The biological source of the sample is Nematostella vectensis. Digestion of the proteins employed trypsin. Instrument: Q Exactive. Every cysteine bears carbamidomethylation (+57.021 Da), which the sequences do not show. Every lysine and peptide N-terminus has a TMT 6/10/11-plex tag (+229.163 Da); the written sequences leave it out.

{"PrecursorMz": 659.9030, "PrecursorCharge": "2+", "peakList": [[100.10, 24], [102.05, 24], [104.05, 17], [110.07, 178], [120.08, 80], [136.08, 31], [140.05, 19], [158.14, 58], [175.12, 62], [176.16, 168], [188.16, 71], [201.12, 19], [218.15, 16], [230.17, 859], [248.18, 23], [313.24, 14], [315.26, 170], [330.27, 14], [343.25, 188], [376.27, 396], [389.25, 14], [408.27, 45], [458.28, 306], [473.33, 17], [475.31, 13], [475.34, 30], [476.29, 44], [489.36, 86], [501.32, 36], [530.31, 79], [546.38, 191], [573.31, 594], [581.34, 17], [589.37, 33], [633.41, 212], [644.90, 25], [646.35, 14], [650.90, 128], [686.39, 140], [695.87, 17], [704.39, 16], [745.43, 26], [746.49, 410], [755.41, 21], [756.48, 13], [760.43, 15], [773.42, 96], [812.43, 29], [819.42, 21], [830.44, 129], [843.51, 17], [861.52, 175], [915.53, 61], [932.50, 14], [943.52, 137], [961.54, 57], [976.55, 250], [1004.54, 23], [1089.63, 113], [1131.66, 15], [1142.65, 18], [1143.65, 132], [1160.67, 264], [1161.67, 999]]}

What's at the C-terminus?
K, lysine.

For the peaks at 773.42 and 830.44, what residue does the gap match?
The separation is 57.02, consistent with glycine (G) at residue mass 57.02.

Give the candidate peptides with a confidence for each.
{"IDDLSGLK": 0.99}

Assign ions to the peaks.
internal-LS (201.12); whole tag (230.17); a1 (315.26); b1 (343.25); y1 (376.27); b2 (458.28); y2 (489.36); y3 (546.38); b3 (573.31); y4 (633.41); p-H2O++ (650.90); b4 (686.39); a5 (745.43); y5 (746.49); b5-H2O (755.41); b5 (773.42); b6-H2O (812.43); b6 (830.44); y6-H2O (843.51); y6 (861.52); a7 (915.53); b7 (943.52); y7 (976.55)

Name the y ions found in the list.
y1, y2, y3, y4, y5, y6 and y7.

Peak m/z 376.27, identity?
m/z 376.27 corresponds to y1, i.e. the last residue (K), charge 1+.